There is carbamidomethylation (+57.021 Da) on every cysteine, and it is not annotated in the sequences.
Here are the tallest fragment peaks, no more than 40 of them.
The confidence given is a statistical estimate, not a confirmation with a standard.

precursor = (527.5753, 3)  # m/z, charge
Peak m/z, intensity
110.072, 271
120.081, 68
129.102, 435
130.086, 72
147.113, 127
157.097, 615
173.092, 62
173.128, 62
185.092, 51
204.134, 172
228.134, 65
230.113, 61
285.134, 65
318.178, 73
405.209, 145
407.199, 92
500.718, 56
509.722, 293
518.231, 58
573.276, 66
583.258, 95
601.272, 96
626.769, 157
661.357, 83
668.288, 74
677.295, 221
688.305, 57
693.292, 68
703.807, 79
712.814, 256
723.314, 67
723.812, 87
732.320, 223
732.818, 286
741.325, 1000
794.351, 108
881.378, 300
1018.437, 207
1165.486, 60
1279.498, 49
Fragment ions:
imm. H	110.072
imm. F	120.081
a2	129.102
y1-NH3	130.086
y1	147.113
b2	157.097
int(AT)	173.092
y2	204.134
b3	228.134
int(GAT)	230.113
int(FH)	285.134
y3	318.178
y4	405.209
y9-H2O++	500.718
y9++	509.722
y10++	583.258
y11++	626.769
y12-H2O++	668.288
y12++	677.295
y6	693.292
y13-H2O++	703.807
y13++	712.814
y14-H2O++	732.320
y14-NH3++	732.818
y14++	741.325
y7	794.351
y8	881.378
y9	1018.437
Putative peptide: VGATSFHSTCQSNGK
Certainty: high, 99%
Runners-up: none found
PTMs: only the fixed ones; Formula: C64H101N21O24S; Calculated monoisotopic mass: 1579.7049 Da; Mass error: -0.5 ppm; Share of listed intensity explained: 87%; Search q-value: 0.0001; Precursor neutral mass: 1579.704 Da; Order not fixed by the main ion series: C10-Q11

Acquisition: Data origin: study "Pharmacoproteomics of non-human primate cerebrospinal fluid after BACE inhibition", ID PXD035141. Source species: Macaca mulatta. The sample: material: cerebrospinal fluid. Proteins were cut into peptides with trypsin. How were the spectra acquired? On Q Exactive, using HCD.